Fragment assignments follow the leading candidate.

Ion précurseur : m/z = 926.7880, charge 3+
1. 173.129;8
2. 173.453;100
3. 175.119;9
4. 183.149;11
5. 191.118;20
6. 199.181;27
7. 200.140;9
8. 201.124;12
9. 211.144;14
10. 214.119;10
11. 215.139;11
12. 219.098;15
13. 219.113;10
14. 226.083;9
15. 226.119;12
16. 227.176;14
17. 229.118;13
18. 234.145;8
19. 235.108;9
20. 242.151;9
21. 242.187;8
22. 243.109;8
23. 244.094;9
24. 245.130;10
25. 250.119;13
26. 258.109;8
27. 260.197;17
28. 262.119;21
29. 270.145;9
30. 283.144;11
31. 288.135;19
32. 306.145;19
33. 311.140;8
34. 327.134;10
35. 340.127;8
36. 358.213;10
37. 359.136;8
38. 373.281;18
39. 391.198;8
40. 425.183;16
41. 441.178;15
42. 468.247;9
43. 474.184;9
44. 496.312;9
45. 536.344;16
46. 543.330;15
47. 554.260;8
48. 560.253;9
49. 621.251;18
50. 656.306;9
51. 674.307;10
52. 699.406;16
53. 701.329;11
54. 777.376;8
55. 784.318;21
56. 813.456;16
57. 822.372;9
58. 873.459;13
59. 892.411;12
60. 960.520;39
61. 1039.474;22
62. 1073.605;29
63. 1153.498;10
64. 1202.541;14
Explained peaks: 191.118 is a2, 219.113 is b2, 242.187 is y2-H2O, 260.197 is y2, 288.135 is b3-H2O, 306.145 is b3, 373.281 is y3, 425.183 is YFN internal, 441.178 is NYY internal, 474.184 is KDDD internal, 536.344 is y4, 554.260 is NYYL internal, 699.406 is y5, 777.376 is b7, 813.456 is y6, 892.411 is b8, 960.520 is y7, 1039.474 is b9, 1073.605 is y8, 1202.541 is b10
Leading candidate: AFSIKDDDFYFNNQLFNYYLLK - 0.99
Elemental formula: C134H184N28O37; Precursor error: +1.6 ppm; Cleavages seen: 13 of 21; Species: Fusobacterium nucleatum; Order not fixed by the main ion series: A1-F2, I4-D7, F11-Q14, L21-K22

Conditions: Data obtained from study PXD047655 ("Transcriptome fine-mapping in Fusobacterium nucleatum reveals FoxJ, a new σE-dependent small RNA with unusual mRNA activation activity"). In terms of species, the sample is from Fusobacterium nucleatum subsp. nucleatum ATCC 23726. Experimental condition: strain: ATCC 23726; material: cells; genome: NZ_CP028109.1. The enzyme used for digestion was trypsin. Acquisition: HCD on Orbitrap Fusion.